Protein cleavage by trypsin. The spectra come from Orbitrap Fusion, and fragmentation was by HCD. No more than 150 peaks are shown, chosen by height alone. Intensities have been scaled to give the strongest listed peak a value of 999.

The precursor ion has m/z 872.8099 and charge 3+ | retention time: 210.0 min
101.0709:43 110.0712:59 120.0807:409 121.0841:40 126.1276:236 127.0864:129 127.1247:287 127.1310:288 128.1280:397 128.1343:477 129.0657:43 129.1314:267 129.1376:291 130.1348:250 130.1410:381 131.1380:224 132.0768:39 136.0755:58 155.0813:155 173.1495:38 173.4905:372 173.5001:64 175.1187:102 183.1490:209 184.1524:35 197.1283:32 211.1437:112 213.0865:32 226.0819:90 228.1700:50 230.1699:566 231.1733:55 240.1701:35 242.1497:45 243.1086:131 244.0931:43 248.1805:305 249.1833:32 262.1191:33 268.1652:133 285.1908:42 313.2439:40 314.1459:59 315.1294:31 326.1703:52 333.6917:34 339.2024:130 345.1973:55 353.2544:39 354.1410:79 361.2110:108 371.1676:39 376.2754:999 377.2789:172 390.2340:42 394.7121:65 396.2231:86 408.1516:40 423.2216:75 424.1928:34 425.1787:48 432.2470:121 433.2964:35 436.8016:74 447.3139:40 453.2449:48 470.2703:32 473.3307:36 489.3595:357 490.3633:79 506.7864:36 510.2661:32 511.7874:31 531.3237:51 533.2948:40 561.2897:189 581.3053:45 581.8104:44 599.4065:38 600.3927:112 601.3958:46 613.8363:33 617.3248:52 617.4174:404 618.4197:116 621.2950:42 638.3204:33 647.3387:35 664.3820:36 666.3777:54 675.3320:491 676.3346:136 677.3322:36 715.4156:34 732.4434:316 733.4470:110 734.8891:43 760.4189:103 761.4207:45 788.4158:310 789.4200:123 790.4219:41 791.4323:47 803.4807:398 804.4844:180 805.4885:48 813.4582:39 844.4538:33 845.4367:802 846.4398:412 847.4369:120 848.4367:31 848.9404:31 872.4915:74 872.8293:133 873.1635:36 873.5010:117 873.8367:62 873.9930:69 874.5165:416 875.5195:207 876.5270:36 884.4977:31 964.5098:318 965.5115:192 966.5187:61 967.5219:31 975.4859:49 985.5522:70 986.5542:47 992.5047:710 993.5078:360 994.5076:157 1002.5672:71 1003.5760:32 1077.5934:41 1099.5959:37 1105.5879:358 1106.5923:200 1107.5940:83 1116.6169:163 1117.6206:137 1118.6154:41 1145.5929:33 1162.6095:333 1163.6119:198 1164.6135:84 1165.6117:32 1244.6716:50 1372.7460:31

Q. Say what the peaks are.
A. 101.0709 -> Q immonium, 120.0807 -> F immonium, 121.0841 -> F immonium isotope, 126.1276 -> reporter, 127.0864 -> int GP-CO, 127.1247 -> reporter, 127.1310 -> reporter, 128.1280 -> reporter, 128.1343 -> reporter, 129.1314 -> reporter, 129.1376 -> reporter, 130.1348 -> reporter, 130.1410 -> reporter, 131.1380 -> reporter, 155.0813 -> int GP, 183.1490 -> int PL-CO, 184.1524 -> int PL-CO isotope, 211.1437 -> int PL, 226.0819 -> int EN-H2O, 230.1699 -> intact tag, 231.1733 -> intact tag isotope, 242.1497 -> int LQ, 243.1086 -> int QN, 244.0931 -> int EN, 268.1652 -> int LGP, 314.1459 -> int NQA, 315.1294 -> int AEN, 339.2024 -> int PLQ, 361.2110 -> b1, 371.1676 -> int QNQ, 376.2754 -> y1, 377.2789 -> y1 isotope, 396.2231 -> int GPLQ, 432.2470 -> b2, 453.2449 -> int PLQN, 489.3595 -> y2, 490.3633 -> y2 isotope, 533.2948 -> a3, 561.2897 -> b3, 581.3053 -> int PLQNQ, 599.4065 -> y3-H2O, 600.3927 -> y3-NH3, 601.3958 -> y3-NH3 isotope, 613.8363 -> y9-H2O^2, 617.4174 -> y3, 618.4197 -> y3 isotope, 647.3387 -> a4, 675.3320 -> b4, 676.3346 -> b4 isotope, 677.3322 -> b4 2nd isotope, 715.4156 -> y4-NH3, 732.4434 -> y4, 733.4470 -> y4 isotope, 760.4189 -> a5, 761.4207 -> a5 isotope, 788.4158 -> b5, 789.4200 -> b5 isotope, 790.4219 -> b5 2nd isotope, 803.4807 -> y5, 804.4844 -> y5 isotope, 805.4885 -> y5 2nd isotope, 845.4367 -> b6, 846.4398 -> b6 isotope, 847.4369 -> b6 2nd isotope, 848.4367 -> b6 3rd isotope, 874.5165 -> y6, 875.5195 -> y6 isotope, 876.5270 -> y6 2nd isotope, 964.5098 -> a7, 965.5115 -> a7 isotope, 966.5187 -> a7 2nd isotope, 967.5219 -> a7 3rd isotope, 975.4859 -> b7-NH3, 985.5522 -> y7-NH3, 986.5542 -> y7-NH3 isotope, 992.5047 -> b7, 993.5078 -> b7 isotope, 994.5076 -> b7 2nd isotope, 1002.5672 -> y7, 1003.5760 -> y7 isotope, 1077.5934 -> a8, 1099.5959 -> y8-NH3, 1105.5879 -> b8, 1106.5923 -> b8 isotope, 1107.5940 -> b8 2nd isotope, 1116.6169 -> y8, 1117.6206 -> y8 isotope, 1118.6154 -> y8 2nd isotope, 1145.5929 -> b9-NH3, 1162.6095 -> b9, 1163.6119 -> b9 isotope, 1164.6135 -> b9 2nd isotope, 1165.6117 -> b9 3rd isotope, 1244.6716 -> y9, 1372.7460 -> b11

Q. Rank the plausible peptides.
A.
  [+229.1629]-MAENLGFLGPLQNQAADQIK[+229.1629] - very strong

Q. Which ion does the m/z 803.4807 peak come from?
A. The m/z 803.4807 peak is y5, meaning the last 5 residues (ADQIK), charge 1+.

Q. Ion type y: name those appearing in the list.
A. y1, y2, y3, y4, y5, y6, y7, y8 and y9.

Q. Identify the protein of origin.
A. Succinate--CoA ligase [GDP-forming] subunit beta, mitochondrial (SUCLG2, P53590), residues 208 to 227 (shared; other genes: 1).